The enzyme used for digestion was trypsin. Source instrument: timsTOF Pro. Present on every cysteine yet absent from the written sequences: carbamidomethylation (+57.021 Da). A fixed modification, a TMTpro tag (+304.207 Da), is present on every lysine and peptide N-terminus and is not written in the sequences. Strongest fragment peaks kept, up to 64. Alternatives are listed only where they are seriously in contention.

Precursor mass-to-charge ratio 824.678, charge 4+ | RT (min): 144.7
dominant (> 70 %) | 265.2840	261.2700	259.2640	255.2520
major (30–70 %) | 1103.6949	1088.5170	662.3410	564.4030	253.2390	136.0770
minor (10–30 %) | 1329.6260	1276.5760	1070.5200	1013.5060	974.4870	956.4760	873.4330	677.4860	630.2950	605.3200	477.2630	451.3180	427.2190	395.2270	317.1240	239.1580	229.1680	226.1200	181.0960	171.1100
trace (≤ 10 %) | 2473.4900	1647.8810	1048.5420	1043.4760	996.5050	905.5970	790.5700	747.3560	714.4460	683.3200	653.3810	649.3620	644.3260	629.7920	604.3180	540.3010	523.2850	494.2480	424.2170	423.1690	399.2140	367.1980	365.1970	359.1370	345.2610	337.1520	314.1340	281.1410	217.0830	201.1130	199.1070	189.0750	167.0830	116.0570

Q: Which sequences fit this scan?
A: {"GDQGPNTGGMGAYCPTPQVPTDLLLK": "99%"}

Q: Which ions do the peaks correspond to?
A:
mz,ion
451.32,y1+
564.40,y2+
677.49,y3+
790.57,y4+
905.60,y5+
1103.69,y7+
714.45,y10++
477.26,b2+
605.32,b3+
662.34,b4+
873.43,b6+
974.49,b7+
1088.52,b9+
1276.58,b11+
644.33,b4-H2O+
956.48,b7-H2O+
1070.52,b9-H2O+
1329.63,b12-H2O+
314.13,int(PTD)
359.14,int(CPT)
423.17,int(MGAY)
424.22,int(PTPQ)
427.22,int(PTDL)
523.29,int(PTPQV)
540.30,int(PTDLL)
653.38,int(PTDLLL)
136.08,Imm-Y